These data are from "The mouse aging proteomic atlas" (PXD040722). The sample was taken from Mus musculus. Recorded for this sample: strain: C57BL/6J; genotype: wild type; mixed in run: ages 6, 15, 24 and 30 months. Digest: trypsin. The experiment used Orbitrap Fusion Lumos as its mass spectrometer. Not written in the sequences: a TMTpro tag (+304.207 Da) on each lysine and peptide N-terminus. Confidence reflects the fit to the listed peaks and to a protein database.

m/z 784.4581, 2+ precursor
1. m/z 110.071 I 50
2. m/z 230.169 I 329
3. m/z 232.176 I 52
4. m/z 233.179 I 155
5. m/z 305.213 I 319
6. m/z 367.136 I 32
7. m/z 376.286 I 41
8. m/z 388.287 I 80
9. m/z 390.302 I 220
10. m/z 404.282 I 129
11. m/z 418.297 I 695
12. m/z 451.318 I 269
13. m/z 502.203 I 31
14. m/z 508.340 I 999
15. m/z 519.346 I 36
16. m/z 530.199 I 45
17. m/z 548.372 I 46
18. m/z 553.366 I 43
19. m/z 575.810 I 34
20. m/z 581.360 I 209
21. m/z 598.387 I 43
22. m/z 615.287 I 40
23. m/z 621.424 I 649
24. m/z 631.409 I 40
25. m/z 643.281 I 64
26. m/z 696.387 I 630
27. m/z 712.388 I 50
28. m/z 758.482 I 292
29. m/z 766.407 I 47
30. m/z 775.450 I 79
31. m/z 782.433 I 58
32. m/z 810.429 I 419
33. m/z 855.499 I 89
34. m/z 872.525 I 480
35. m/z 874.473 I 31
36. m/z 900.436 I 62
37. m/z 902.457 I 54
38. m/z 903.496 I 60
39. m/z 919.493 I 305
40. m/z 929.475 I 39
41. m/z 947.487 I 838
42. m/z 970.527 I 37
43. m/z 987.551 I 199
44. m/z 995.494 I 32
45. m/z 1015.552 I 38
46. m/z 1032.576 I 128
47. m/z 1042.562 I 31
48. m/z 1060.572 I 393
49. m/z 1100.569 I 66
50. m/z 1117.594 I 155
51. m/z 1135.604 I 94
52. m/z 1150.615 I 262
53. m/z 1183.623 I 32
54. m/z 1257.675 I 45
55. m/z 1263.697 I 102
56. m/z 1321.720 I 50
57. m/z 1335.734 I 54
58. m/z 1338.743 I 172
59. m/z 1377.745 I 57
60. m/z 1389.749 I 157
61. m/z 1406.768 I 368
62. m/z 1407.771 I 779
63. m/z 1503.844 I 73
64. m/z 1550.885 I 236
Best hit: LYDNHLGK
P(correct): 99%
Other possibilities: n/a
PTMs: only the fixed ones | Formula: C59[13C]14H116N14[15N]4O19 | Monoisotopic mass: 1566.9015 Da | Matched intensity: 69% | Bonds covered: 7 of 7 | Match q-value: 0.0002
Peak labels:
110.07 → imm H
305.21 → whole tag
367.14 → internal DNH
390.30 → a1
418.30 → b1
451.32 → y1
508.34 → y2
530.20 → internal YDNH
553.37 → a2
575.81 → y7²⁺
581.36 → b2
621.42 → y3
696.39 → b3
758.48 → y4
775.45 → p-H2O²⁺
782.43 → a4
810.43 → b4
855.50 → y5-NH3
872.53 → y5
919.49 → a5
929.48 → b5-H2O
947.49 → b5
970.53 → y6-NH3
987.55 → y6
1032.58 → a6
1042.56 → b6-H2O
1060.57 → b6
1100.57 → b7-NH3
1117.59 → b7
1150.62 → y7